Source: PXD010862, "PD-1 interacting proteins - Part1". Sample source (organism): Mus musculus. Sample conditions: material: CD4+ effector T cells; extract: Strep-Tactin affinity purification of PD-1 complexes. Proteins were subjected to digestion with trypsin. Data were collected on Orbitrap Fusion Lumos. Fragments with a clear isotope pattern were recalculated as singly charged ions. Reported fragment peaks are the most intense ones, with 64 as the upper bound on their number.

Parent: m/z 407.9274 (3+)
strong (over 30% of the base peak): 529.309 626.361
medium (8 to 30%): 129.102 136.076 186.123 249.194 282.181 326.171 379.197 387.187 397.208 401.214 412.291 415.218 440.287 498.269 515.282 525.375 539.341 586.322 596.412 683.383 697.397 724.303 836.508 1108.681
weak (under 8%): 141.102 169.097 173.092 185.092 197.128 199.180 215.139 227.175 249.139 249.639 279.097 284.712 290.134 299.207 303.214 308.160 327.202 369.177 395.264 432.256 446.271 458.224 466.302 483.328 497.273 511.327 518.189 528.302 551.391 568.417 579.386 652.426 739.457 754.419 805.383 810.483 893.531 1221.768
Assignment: (cam)-IKIIAPPERK
Assignment confidence: uncertain, 50%
Lower-ranked matches: IK(cam)IIAPPERK (uncertain, 40%)
Localization is not certain.
Observed mass: 1220.760 Da
What each peak is, assuming the first: 129.102 = y1-H2O; 141.102 = b2-H2O++; 169.097 = internal AP; 199.180 = internal II-CO; 227.175 = internal II; 282.181 = b2-NH3; 299.207 = b2; 303.214 = y2; 395.264 = b3-NH3; 412.291 = b3; 432.256 = y3; 525.375 = b4; 529.309 = y4; 568.417 = a5; 579.386 = b5-NH3; 596.412 = b5; 626.361 = y5; 697.397 = y6; 810.483 = y7; 1221.768 = prec